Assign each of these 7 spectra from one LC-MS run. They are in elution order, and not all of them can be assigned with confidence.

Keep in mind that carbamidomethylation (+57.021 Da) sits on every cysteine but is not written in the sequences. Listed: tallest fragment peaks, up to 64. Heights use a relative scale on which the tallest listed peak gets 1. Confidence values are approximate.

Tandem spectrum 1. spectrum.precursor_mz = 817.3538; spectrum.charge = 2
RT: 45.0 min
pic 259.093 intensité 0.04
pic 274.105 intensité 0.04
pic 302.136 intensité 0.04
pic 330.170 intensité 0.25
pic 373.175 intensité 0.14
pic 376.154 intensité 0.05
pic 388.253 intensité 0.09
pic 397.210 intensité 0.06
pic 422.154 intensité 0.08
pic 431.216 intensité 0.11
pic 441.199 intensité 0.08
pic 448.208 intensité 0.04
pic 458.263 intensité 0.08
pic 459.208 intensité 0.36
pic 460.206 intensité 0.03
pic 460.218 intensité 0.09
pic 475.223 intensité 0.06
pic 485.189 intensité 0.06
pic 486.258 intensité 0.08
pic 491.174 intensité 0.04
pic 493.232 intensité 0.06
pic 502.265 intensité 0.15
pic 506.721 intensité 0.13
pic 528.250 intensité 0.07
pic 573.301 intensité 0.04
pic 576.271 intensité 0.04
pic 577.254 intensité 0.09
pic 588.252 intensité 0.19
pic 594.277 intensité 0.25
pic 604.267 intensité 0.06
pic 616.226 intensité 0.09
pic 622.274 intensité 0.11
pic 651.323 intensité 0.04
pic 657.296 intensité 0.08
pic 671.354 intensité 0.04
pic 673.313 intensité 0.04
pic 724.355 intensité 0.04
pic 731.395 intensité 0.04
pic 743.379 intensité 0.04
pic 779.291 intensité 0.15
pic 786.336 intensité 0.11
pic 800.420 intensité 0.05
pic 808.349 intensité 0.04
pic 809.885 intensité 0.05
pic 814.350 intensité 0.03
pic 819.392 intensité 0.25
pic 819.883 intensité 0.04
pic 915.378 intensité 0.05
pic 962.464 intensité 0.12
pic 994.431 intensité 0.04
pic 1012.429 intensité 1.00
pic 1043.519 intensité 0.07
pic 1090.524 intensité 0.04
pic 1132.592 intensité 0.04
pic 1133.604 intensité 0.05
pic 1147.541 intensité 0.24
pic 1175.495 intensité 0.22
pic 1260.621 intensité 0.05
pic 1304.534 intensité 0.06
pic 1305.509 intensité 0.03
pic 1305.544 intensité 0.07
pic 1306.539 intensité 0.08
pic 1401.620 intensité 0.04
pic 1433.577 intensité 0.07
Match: SLEEYPEEEMYSK
Assignment confidence: 99%
Other candidates: none
Mods: none; Theoretical neutral mass: 1632.6865 Da; Intensity explained: 61%; Residues the ladder does not order: S1-L2, Y11-K13
Fragment matches:
| m/z | ion |
|---|---|
| 397.210 | y3 +YSK |
| 528.250 | y4 +M |
| 657.296 | y5 +E |
| 786.336 | y6 +E |
| 915.378 | y7 +E |
| 1012.429 | y8 +P |
| 506.721 | y8 2+ |
| 1175.495 | y9 +Y |
| 588.252 | y9 2+ |
| 1304.534 | y10 +E |
| 1433.577 | y11 +E |
| 330.170 | b3 +SLE |
| 459.208 | b4 +E |
| 622.274 | b5 +Y |
| 994.431 | y8-H2O |
| 441.199 | b4-H2O |
| 604.267 | b5-H2O |
| 431.216 | a4 |
| 594.277 | a5 |
| 808.349 | precursor-H2O 2+ |
| 259.093 | EE internal |
| 422.154 | EEY internal |
| 485.189 | PEEE internal |
| 616.226 | PEEEM internal |
| 779.291 | PEEEMY internal |
| 1305.544 | y10 isotope |
| 1306.539 | y10 2nd isotope |
Another precursor seems to contribute: VSDAIGQACDEVIAGK (2+), giving b3 302.136, b4 373.175, y4 388.253, b5 486.258, y7 731.395, y9 962.464, y10 1090.524, y11 1147.541, y12 1260.621

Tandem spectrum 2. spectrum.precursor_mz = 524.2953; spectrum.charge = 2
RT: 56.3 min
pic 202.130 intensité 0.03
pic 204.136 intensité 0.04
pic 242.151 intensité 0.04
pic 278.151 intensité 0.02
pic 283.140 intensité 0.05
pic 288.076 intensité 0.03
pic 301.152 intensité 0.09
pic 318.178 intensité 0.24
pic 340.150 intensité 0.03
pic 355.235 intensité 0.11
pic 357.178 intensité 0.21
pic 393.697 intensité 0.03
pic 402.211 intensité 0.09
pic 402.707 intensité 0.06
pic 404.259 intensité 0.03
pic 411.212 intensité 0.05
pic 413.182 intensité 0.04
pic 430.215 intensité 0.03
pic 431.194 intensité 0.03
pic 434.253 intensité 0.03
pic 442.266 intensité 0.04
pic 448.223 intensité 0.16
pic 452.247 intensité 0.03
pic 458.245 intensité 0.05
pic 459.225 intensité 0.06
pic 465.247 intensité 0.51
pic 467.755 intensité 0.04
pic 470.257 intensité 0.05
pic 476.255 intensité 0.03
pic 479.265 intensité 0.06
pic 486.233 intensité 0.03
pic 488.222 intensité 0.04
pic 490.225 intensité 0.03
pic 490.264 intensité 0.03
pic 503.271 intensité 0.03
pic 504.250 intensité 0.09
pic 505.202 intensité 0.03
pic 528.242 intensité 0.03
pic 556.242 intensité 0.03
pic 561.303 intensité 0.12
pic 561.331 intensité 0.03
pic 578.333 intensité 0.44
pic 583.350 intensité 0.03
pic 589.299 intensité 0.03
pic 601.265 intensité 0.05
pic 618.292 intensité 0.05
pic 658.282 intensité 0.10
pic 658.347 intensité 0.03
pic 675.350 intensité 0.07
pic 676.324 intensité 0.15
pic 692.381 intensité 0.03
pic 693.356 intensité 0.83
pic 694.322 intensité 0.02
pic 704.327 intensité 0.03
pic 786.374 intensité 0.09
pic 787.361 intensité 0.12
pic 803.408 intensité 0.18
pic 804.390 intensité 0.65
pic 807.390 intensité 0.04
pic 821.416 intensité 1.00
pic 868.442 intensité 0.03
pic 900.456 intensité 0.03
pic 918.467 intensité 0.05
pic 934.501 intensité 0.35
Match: LLQDLFNGK
Assignment confidence: 99%
Other candidates: none
Mods: none; Theoretical neutral mass: 1046.5760 Da; Intensity explained: 78%; Residues the ladder does not order: G8-K9
Fragment matches:
| m/z | ion |
|---|---|
| 204.136 | y2 +GK |
| 318.178 | y3 +N |
| 465.247 | y4 +F |
| 578.333 | y5 +L |
| 693.356 | y6 +D |
| 821.416 | y7 +Q |
| 411.212 | y7 2+ |
| 934.501 | y8 +L |
| 467.755 | y8 2+ |
| 355.235 | b3 +LLQ |
| 470.257 | b4 +D |
| 583.350 | b5 +L |
| 301.152 | y3-NH3 |
| 448.223 | y4-NH3 |
| 561.303 | y5-NH3 |
| 675.350 | y6-H2O |
| 676.324 | y6-NH3 |
| 803.408 | y7-H2O |
| 804.390 | y7-NH3 |
| 402.211 | y7-H2O 2+ |
| 452.247 | b4-H2O |
| 442.266 | a4 |
| 242.151 | LQ internal |
| 357.178 | LQD internal |
| 504.250 | QDLF internal |

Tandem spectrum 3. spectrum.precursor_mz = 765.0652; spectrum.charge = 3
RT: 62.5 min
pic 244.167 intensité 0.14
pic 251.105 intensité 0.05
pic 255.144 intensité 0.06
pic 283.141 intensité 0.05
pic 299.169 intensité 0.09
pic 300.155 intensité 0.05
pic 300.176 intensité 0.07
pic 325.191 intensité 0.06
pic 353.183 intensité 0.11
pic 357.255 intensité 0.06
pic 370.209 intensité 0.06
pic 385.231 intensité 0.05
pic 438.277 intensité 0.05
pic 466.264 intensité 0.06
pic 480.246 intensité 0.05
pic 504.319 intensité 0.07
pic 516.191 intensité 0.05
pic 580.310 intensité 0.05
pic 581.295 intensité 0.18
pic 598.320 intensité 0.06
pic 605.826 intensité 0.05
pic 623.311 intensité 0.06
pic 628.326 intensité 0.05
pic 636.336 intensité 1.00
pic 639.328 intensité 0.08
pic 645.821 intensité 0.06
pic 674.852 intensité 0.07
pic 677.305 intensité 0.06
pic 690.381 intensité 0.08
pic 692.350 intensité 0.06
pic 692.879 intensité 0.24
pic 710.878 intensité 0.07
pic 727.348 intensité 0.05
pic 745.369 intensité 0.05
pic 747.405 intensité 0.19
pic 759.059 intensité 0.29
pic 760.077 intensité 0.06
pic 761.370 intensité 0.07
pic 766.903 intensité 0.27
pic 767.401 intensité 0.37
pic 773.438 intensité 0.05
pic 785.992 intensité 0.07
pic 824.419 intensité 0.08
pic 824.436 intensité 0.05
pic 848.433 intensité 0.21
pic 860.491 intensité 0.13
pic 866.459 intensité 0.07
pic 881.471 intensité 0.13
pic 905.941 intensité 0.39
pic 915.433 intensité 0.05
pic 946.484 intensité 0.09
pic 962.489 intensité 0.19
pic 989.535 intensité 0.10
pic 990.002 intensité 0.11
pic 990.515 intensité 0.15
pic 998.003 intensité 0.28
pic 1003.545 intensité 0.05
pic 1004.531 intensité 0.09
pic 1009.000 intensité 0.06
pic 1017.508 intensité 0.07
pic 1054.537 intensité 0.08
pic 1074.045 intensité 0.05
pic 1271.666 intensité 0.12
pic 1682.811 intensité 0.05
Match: QGIAIDYPSLTMHGIVTHDPK
Assignment confidence: 99%
Other candidates: none
Mods: none; Theoretical neutral mass: 2292.1573 Da; Intensity explained: 43%; Residues the ladder does not order: Q1-G2, P8-S9, L10-M12, G14-D19
Fragment matches:
| m/z | ion |
|---|---|
| 244.167 | y2 +PK |
| 866.459 | y8 |
| 1003.545 | y9 +H |
| 674.852 | y12 2+ +LTM |
| 766.903 | y14 2+ +PS |
| 848.433 | y15 2+ +Y |
| 905.941 | y16 2+ +D |
| 962.489 | y17 2+ +I |
| 998.003 | y18 2+ +A |
| 1054.537 | y19 2+ +I |
| 299.169 | b3 +QGI |
| 370.209 | b4 +A |
| 598.320 | b6 +ID |
| 761.370 | b7 +Y |
| 1074.045 | b20 2+ |
| 353.183 | b4-NH3 |
| 466.264 | b5-NH3 |
| 580.310 | b6-H2O |
| 581.295 | b6-NH3 |
| 759.059 | precursor-H2O 3+ |
| 300.155 | AID internal |
| 767.401 | y14 2+ isotope |

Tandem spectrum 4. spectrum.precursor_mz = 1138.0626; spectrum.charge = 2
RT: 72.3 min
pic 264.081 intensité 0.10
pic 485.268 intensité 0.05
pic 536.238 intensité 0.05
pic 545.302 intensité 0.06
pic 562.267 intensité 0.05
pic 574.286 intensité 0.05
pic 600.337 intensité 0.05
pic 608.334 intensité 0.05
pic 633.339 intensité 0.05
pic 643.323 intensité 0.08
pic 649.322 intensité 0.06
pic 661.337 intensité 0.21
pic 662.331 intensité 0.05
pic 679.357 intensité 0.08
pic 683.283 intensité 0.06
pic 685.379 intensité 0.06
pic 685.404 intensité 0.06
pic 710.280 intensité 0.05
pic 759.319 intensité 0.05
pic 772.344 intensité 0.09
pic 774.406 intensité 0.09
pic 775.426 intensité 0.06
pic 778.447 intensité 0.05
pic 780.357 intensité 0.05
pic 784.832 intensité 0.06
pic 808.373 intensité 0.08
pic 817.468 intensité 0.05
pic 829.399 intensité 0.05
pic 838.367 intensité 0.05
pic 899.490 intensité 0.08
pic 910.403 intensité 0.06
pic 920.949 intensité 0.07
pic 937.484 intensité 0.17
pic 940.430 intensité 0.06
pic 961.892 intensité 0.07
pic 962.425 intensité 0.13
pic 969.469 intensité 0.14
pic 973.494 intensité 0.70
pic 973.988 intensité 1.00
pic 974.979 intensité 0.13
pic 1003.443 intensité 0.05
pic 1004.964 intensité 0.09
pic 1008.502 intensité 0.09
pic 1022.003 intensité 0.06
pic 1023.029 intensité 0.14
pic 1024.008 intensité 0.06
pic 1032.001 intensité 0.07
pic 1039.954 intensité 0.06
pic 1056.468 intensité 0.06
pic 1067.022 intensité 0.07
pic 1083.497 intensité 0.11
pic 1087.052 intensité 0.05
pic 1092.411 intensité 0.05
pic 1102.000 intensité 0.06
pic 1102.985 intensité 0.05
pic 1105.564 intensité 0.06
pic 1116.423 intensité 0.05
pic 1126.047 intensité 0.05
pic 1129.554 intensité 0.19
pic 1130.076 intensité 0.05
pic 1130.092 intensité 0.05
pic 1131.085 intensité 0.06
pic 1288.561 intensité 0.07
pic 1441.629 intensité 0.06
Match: TEVPPHLYAIADNAYSNMLR
Assignment confidence: 90%
Other candidates: none
Mods: none; Theoretical neutral mass: 2274.1103 Da; Intensity explained: 47%; Residues the ladder does not order: T1-E2, P4-H6, I10-A11, D12-R20
Fragment matches:
| m/z | ion |
|---|---|
| 1083.497 | y9 |
| 973.494 | y17 2+ |
| 1023.029 | y18 2+ +V |
| 661.337 | b6 |
| 774.406 | b7 +L |
| 937.484 | b8 +Y |
| 1008.502 | b9 +A |
| 643.323 | b6-H2O |
| 633.339 | a6 |
| 1129.554 | precursor-NH3 2+ |
| 679.357 | PPHLYA internal |
| 973.988 | y17 2+ isotope |

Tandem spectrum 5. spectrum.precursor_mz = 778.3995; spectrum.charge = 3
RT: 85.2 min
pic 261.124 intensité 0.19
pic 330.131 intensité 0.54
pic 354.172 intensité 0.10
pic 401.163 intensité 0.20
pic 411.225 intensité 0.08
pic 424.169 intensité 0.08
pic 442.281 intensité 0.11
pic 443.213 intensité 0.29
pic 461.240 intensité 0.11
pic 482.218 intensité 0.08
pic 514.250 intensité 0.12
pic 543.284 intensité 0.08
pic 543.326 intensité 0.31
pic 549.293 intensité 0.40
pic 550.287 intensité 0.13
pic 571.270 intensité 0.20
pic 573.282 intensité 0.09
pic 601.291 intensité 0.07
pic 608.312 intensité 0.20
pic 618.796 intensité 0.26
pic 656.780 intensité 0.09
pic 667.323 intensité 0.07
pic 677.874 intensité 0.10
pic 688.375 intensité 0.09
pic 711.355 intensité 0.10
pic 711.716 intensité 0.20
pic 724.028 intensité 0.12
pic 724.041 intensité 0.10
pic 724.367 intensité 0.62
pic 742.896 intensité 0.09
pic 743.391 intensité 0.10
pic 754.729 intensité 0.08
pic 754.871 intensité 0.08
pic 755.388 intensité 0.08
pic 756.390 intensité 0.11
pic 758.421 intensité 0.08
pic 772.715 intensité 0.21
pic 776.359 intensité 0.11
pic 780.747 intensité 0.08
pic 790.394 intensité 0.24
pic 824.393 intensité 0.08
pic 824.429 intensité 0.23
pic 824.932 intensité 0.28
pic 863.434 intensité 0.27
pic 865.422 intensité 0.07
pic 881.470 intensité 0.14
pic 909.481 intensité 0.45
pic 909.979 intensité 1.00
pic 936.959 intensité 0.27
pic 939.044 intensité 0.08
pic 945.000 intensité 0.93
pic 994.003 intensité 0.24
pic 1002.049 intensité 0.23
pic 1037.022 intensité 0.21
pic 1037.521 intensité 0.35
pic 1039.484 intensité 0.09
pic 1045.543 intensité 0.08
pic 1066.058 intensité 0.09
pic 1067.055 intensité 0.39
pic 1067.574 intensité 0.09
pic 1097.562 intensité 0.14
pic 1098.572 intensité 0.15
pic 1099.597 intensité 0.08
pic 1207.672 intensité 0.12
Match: YPSIFFASWHPGWVDTPAVR
Assignment confidence: 90%
Other candidates: none
Mods: none; Theoretical neutral mass: 2332.1429 Da; Intensity explained: 27%; Residues the ladder does not order: Y1-P2, S3-I4, A7-H10, G12-D15, P17-R20
Fragment matches:
| m/z | ion |
|---|---|
| 442.281 | y4 |
| 543.326 | y5 +T |
| 1097.562 | y10 |
| 549.293 | y10 2+ |
| 863.434 | y15 2+ |
| 936.959 | y16 2+ +F |
| 1037.022 | y18 2+ +SI |
| 261.124 | b2 +YP |
| 461.240 | b4 +SI |
| 608.312 | b5 +F |
| 755.388 | b6 +F |
| 618.796 | b10 2+ |
| 667.323 | b11 2+ +P |
| 772.715 | precursor-NH3 3+ |
| 482.218 | ASWH internal |
| 1037.521 | y18 2+ isotope |
| 1098.572 | y10 isotope |

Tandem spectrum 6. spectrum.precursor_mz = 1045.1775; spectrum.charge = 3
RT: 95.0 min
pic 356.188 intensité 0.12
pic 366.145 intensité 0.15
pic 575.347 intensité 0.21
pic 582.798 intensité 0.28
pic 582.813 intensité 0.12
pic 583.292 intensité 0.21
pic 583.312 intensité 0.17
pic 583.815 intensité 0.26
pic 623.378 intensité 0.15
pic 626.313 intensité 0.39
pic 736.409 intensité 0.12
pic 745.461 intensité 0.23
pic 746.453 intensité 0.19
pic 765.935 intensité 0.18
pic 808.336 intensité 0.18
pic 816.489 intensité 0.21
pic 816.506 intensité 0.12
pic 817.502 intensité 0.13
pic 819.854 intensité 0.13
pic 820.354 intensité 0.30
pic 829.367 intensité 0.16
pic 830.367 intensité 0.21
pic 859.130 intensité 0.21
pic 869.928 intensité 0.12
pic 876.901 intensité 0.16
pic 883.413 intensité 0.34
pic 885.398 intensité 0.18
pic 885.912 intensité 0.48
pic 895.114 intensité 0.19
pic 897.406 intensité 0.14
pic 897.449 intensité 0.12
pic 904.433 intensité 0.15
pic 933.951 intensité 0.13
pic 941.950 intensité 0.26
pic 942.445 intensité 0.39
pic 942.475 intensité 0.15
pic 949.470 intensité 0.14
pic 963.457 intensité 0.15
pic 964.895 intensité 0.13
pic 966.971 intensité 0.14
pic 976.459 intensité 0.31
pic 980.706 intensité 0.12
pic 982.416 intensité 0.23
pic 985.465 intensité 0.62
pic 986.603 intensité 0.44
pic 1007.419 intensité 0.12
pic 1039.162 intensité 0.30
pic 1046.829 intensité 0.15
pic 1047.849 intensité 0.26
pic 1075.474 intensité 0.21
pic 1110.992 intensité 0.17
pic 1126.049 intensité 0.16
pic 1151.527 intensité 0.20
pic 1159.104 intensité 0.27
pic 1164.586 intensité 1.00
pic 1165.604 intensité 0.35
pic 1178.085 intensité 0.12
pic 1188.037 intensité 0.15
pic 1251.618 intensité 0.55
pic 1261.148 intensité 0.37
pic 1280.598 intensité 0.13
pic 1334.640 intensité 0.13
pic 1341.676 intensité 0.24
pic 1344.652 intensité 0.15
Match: DLGYTTQFDDHLSYLLSPALSSYELER
Assignment confidence: 60%
Other candidates: none
Fragment matches:
| m/z | ion |
|---|---|
| 883.413 | y7 |
| 1164.586 | y10 +PAL |
| 582.798 | y10 2+ |
| 1251.618 | y11 +S |
| 626.313 | y11 2+ |
| 1178.085 | y20 2+ |
| 885.398 | b15 2+ |
| 941.950 | b16 2+ +L |
| 985.465 | b17 2+ +S |
| 1126.049 | b20 2+ +PAL |
| 1334.640 | y23-NH3 2+ |
| 819.854 | b14-H2O 2+ |
| 820.354 | b14-NH3 2+ |
| 876.901 | b15-NH3 2+ |
| 976.459 | b17-H2O 2+ |
| 1039.162 | precursor-H2O 3+ |
| 942.445 | b16 2+ isotope |

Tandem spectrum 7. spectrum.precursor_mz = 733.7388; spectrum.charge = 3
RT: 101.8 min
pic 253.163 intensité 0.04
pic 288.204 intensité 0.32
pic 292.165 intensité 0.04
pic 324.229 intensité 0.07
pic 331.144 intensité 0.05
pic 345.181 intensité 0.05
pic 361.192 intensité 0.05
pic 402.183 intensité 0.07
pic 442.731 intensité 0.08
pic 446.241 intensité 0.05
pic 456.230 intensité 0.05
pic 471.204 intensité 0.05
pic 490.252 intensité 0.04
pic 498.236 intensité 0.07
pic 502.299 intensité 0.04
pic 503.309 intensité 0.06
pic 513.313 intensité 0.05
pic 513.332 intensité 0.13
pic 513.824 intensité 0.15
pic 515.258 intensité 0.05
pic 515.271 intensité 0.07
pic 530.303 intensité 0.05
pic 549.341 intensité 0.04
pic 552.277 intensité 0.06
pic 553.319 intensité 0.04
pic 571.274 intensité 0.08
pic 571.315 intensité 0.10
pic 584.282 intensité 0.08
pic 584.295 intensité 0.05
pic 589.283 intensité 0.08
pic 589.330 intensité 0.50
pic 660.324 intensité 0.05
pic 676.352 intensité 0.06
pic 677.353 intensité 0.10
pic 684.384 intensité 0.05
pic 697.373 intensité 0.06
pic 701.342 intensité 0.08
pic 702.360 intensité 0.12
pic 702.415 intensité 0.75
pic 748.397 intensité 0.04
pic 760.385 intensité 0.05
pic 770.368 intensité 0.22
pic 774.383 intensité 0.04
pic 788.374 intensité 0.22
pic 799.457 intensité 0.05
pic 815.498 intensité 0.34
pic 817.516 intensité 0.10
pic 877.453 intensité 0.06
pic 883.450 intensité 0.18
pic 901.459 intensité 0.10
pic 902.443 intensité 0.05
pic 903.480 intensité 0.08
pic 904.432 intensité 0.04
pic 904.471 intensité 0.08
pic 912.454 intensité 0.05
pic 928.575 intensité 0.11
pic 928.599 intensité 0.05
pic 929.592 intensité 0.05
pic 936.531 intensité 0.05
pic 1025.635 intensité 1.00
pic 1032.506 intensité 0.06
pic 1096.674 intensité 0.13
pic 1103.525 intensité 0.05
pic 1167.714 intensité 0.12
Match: AQMALWSIMAAPLILSVDLR
Assignment confidence: 80%
Other candidates: AQMAIWSIMAAPLILSVDLR (15%)
I/L variants: identical fragment masses.
Fragment matches for the first candidate:
| m/z | ion |
|---|---|
| 288.204 | y2 +LR |
| 502.299 | y4 +VD |
| 589.330 | y5 +S |
| 702.415 | y6 +L |
| 815.498 | y7 +I |
| 928.575 | y8 +L |
| 1025.635 | y9 +P |
| 513.313 | y9 2+ |
| 1096.674 | y10 +A |
| 1167.714 | y11 +A |
| 331.144 | b3 +AQM |
| 402.183 | b4 +A |
| 515.271 | b5 +L |
| 701.342 | b6 +W |
| 788.374 | b7 +S |
| 901.459 | b8 +I |
| 1032.506 | b9 +M |
| 1103.525 | b10 +A |
| 571.315 | y5-H2O |
| 498.236 | b5-NH3 |
| 770.368 | b7-H2O |
| 883.450 | b8-H2O |
| 760.385 | a7 |
| 324.229 | PLI internal |

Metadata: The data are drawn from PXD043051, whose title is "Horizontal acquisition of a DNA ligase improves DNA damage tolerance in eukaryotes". The sample derives from Adineta vaga. Sample details: material: whole animal soluble protein extract. Proteolysis was carried out with trypsin. The experiment used timsTOF Pro as its mass spectrometer.